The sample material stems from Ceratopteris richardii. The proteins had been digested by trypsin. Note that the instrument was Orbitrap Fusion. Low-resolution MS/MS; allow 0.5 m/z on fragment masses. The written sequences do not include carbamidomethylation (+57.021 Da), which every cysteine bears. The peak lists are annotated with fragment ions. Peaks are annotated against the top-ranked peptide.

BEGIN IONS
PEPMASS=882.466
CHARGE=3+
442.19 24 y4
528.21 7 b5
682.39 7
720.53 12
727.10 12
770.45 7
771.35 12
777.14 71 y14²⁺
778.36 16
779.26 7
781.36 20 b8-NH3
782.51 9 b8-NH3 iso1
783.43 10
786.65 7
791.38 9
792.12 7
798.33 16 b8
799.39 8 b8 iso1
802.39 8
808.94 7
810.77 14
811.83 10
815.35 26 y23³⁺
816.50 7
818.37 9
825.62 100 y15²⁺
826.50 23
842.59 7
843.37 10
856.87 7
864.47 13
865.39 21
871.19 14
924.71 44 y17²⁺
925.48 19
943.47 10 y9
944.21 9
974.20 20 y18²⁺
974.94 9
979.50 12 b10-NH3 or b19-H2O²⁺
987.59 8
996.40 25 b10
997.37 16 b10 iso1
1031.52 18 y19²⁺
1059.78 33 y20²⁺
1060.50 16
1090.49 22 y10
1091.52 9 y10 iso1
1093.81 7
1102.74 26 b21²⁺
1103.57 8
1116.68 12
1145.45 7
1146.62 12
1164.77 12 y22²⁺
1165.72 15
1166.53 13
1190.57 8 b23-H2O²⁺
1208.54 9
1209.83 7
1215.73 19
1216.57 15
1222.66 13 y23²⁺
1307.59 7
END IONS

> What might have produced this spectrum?
SDDPLGNVVVPLHLVFTDGEVPPTK [0.99]

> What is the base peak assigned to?
Assignment for m/z 825.62: y15²⁺, i.e. the last 15 residues (PLHLVFTDGEVPPTK), charge 2+.

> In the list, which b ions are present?
b5, b8, b10 and b21.